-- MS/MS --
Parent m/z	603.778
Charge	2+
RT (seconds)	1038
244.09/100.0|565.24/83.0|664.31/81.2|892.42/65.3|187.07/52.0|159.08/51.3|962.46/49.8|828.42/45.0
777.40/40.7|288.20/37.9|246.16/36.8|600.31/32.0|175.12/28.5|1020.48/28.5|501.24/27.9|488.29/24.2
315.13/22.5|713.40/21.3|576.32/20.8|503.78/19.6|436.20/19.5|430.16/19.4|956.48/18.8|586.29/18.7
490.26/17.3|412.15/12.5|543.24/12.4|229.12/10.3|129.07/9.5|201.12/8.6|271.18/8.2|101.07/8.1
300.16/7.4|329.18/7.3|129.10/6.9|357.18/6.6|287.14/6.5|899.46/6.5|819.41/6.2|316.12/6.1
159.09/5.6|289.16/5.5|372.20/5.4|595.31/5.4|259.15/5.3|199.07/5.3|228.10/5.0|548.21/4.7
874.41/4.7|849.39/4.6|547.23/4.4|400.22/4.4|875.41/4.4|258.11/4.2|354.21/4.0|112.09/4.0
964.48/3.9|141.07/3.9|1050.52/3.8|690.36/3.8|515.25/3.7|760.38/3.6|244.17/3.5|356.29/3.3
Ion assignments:
101.07 AG-CO internal
112.09 imm R-NH3
129.07 AG internal
159.08 a2
175.12 y1
187.07 b2
201.12 DL-CO internal
229.12 DL internal
244.09 b3
287.14 a4
289.16 y2
300.16 ADL internal
315.13 b4
357.18 GADL internal
412.15 b5-H2O
430.16 b5
436.20 y3
501.24 y4-CH4SO
515.25 a6
543.24 b6
547.23 y4-H2O
548.21 y4-NH3
565.24 y4
600.31 y5-CH4SO
664.31 y5
713.40 y6-CH4SO
777.40 y6
828.42 y7-CH4SO
874.41 y7-H2O
875.41 y7-NH3
892.42 y7
899.46 y8-CH4SO
956.48 y9-CH4SO
1020.48 y9
Match: DAGADLVEM[Oxidation]NR (99%)
Modifications: oxidation on M9
Monoisotopic mass: 1205.5347 Da
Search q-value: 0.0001
Stretches of unproven order: D1-A2

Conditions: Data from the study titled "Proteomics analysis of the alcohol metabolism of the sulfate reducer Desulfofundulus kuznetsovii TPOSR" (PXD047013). Taxonomy: Desulfofundulus sp. TPOSR. enzyme=trypsin. MS instrument: Orbitrap Exploris 480 | fragmentation: HCD.